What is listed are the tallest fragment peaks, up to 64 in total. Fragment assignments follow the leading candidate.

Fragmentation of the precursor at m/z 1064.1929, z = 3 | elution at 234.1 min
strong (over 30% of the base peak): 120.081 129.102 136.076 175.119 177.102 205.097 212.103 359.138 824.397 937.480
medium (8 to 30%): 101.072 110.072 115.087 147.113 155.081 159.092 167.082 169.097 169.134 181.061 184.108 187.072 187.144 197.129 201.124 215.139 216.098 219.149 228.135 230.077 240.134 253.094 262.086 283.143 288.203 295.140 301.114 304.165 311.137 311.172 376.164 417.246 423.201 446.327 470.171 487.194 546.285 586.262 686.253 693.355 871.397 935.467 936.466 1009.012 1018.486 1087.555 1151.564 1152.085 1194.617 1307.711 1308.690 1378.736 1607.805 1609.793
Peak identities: y1 = 175.119 | y2 = 288.203 | y3 = 417.246 | y4 = 546.285 | y5 = 693.355 | y6 = 824.397 | y7 = 937.480 | y9 = 1194.617 | y10 = 1307.711 | y11 = 1378.736 | y13 = 1607.805 | y15^2+ = 935.467 | y16^2+ = 1009.012 | y19^2+ = 1151.564 | b2 = 205.097 | b3 = 304.165 | a2 = 177.102 | internal-VP-CO = 169.134 | internal-PN-CO = 184.108 | internal-EG = 187.072 | internal-VP = 197.129 | internal-PN = 212.103 | internal-QV = 228.135 | internal-ND = 230.077 | internal-NM(+15.99) = 262.086 | internal-FY-CO = 283.143 | internal-NDA = 301.114 | internal-FY = 311.137 | internal-VPN = 311.172 | internal-PNM(+15.99) = 359.138 | internal-PNM(+15.99)Q = 487.194 | internal-PNM(+15.99)QV = 586.262 | Imm-Q = 101.072 | Imm-F = 120.081 | Imm-Y = 136.076
ID: GFVPNM(+15.99)QVEGVFYVNDALEKLMFEELR
Chance of being right: 99%
Mods: oxidation on M6
Monoisotopic mass: 3189.5515 Da
Intensity explained: 68%
Bonds covered: 16 of 26
From protein: RNA-splicing ligase RtcB homolog (RTCB, Q9Y3I0)
Species: Homo sapiens
Measured neutral mass: 3189.557 Da
Residues the ladder does not order: G1-F2, P4-V8, E9-V11, Y13-V14, N15-D16, E19-K20

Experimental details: Sample origin: Homo sapiens. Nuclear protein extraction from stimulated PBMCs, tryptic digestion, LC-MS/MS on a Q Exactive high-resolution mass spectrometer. Proteolysis was carried out with trypsin. Fragmentation used: HCD.